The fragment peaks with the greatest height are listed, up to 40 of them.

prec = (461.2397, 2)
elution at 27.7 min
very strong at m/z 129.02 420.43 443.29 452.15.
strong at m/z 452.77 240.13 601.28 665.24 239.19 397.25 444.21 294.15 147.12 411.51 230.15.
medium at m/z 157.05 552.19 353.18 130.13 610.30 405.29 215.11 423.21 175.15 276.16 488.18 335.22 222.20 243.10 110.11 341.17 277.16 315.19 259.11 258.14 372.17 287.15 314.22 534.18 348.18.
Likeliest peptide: QKLEEM[Oxidation]K
Confidence: almost certain
Matched intensity: 44%; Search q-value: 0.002
Fragment ions:
y1-H2O 129.02
y1 147.12
b2-H2O 239.19
b2-NH3 240.13
y2-H2O 276.16
y2 294.15
b3-NH3 353.18
y6^2+ 397.25
y3 423.21
precursor-H2O^2+ 452.15
y4-H2O 534.18
y4 552.19
b5-H2O 610.30
y5 665.24

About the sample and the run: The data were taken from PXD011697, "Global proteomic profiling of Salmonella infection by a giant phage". Sample from Salmonella phage SPN3US. Sample conditions: material: cells; medium: M9CA medium with glucose. Enzyme: trypsin. Instrument: Orbitrap Fusion Lumos. MS2 resolution: low (0.5 m/z tolerance).